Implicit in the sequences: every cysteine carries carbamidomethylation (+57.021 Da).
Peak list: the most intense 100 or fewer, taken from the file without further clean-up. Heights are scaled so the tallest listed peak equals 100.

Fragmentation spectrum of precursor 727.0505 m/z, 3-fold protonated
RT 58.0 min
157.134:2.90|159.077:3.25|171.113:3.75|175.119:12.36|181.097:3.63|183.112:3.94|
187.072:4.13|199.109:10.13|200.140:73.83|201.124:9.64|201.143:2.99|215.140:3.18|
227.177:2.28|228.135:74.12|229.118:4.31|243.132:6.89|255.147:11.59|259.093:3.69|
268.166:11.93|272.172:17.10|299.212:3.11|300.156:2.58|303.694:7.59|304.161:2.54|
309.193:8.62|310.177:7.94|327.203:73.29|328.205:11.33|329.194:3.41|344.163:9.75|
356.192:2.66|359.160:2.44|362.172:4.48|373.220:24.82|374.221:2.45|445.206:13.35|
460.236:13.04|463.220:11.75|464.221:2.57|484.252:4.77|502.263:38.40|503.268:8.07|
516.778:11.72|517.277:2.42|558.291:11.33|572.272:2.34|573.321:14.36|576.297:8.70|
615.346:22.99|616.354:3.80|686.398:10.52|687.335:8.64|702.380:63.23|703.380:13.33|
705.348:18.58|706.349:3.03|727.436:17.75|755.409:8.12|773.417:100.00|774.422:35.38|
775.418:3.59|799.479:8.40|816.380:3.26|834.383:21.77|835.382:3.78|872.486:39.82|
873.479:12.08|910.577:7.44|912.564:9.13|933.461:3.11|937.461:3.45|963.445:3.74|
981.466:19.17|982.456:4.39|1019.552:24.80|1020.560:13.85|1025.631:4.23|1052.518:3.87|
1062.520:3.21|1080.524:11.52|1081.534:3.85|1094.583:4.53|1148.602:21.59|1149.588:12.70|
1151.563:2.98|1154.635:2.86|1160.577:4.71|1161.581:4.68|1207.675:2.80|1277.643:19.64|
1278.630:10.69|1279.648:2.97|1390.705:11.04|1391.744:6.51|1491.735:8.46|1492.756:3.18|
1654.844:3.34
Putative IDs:
* NLVPTYTLEEFVASLETPR (prob. 0.99)
PTMs: none | Formula: C99H155N23O32 | Calculated monoisotopic mass: 2178.1208 Da | Error: +4.0 ppm | Bonds covered: 14 of 18 | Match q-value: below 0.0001 | Observed mass: 2178.130 Da
Annotation:
* 159.077 = internal AS
* 171.113 = internal VA
* 175.119 = y1
* 181.097 = internal PT-H2O
* 183.112 = internal SL-H2O
* 199.109 = internal PT
* 200.140 = a2
* 201.124 = internal SL
* 201.143 = a2 13C
* 215.140 = internal TL
* 228.135 = b2
* 243.132 = internal LE
* 255.147 = y2-NH3
* 259.093 = internal EE
* 272.172 = y2
* 299.212 = a3
* 309.193 = b3-H2O
* 310.177 = b3-NH3
* 327.203 = b3
* 328.205 = b3 13C
* 344.163 = internal PTY-H2O
* 356.192 = y3-NH3
* 362.172 = internal PTY
* 373.220 = y3
* 374.221 = y3 13C
* 463.220 = internal PTYT
* 464.221 = internal PTYT 13C
* 484.252 = y4-H2O
* 502.263 = y4
* 503.268 = y4 13C
* 615.346 = y5
* 616.354 = y5 13C
* 702.380 = y6
* 703.380 = y6 13C
* 705.348 = internal PTYTLE
* 706.349 = internal PTYTLE 13C
* 755.409 = y7-H2O
* 773.417 = y7
* 774.422 = y7 13C
* 872.486 = y8
* 1019.552 = y9
* 1020.560 = y9 13C
* 1148.602 = y10
* 1160.577 = b10
* 1161.581 = b10 13C
* 1277.643 = y11
* 1654.844 = y14
Probably co-isolated: DALEDPARLLLDL [z=2] - b2 187.072, b3 300.156, y8 910.577, b10 1094.583, b11 1207.675

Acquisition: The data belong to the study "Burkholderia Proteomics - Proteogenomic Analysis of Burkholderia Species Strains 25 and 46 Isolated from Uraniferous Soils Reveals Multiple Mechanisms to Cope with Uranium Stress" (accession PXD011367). The sample was obtained from Burkholderia sp. H5.7(2011). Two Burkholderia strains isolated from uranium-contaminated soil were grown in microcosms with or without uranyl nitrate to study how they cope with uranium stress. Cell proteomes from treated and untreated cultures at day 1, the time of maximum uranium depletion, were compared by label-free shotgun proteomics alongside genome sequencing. Recorded for this sample: strain: SRS-46; genome: SAMN08567954; material: cells; treatment: untreated (no uranium); dose: 0 µM uranium; time: 1 day; medium: 4 M medium with 0.04% yeast extract. Digest: trypsin. Instrument for these spectra: Q Exactive.